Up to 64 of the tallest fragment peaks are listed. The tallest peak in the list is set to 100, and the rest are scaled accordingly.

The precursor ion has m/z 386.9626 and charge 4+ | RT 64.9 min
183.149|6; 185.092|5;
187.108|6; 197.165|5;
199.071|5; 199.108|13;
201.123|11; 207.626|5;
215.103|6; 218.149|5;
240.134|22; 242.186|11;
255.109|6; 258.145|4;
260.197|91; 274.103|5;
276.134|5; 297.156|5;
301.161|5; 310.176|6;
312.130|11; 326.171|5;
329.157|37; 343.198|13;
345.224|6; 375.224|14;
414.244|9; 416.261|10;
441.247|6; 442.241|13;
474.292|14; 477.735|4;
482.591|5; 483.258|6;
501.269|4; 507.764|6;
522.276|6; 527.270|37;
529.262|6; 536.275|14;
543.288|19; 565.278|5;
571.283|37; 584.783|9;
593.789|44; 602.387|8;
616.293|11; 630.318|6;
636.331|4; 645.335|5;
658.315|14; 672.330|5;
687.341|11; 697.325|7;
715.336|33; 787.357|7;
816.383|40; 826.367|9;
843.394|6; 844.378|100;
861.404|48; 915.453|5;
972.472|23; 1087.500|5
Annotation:
260.197	y2
375.224	y3
474.292	y4
602.387	y5
482.591	y13^3+
536.275	b10^2+
242.186	y2-H2O
527.270	b10-H2O^2+
Assignment: VGDRIESGEKVDIK
Reliability: 90%
Formula: C65H113N19O24
Calculated mass: 1543.8206 Da
Explained intensity: 21%
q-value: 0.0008
Protein match: Large ribosomal subunit protein uL2 (rplB, Q8KAH5)
Protein positions: 112-125
Species: Chlorobaculum tepidum

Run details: The biological material was derived from Chlorobaculum tepidum TLS. Conditions of this sample: material: whole cell lysate; time: 20 hours post incubation. The proteins had been digested by trypsin. Fragmentation was carried out by HCD.